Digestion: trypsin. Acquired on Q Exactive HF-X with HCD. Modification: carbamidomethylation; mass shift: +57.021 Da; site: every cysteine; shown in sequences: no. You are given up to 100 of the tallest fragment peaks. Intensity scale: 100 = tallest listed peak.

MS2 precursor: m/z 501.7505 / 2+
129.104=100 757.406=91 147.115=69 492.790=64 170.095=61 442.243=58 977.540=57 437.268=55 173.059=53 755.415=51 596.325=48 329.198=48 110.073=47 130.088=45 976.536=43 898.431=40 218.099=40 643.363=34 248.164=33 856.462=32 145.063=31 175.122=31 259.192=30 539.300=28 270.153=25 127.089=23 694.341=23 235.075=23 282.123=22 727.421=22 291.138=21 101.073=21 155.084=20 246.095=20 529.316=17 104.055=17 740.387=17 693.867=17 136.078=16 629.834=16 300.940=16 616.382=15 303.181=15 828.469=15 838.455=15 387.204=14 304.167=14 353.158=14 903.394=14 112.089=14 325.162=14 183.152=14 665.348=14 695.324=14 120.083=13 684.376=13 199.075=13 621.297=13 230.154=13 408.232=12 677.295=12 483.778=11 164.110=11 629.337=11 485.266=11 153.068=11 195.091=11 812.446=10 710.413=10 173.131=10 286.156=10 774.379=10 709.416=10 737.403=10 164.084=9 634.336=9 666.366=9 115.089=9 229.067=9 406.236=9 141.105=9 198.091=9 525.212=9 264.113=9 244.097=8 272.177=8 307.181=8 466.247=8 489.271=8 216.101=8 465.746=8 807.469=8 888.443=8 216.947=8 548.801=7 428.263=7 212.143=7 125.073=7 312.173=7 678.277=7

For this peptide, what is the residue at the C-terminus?
R (arginine).

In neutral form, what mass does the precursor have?
1001.486 Da, which is the difference m/z − 1.00728 multiplied by 2.

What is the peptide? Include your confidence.
  NMNNSIGPR: near certain

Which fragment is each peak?
757.406 → y7
329.198 → y3
218.099 → a2
643.363 → y6
175.122 → y1
246.095 → b2
529.316 → y5
104.055 → imm(M)
740.387 → y7-NH3
112.089 → imm(R-NH3)
229.067 → b2-NH3
272.177 → y2
888.443 → y8
312.173 → y3-NH3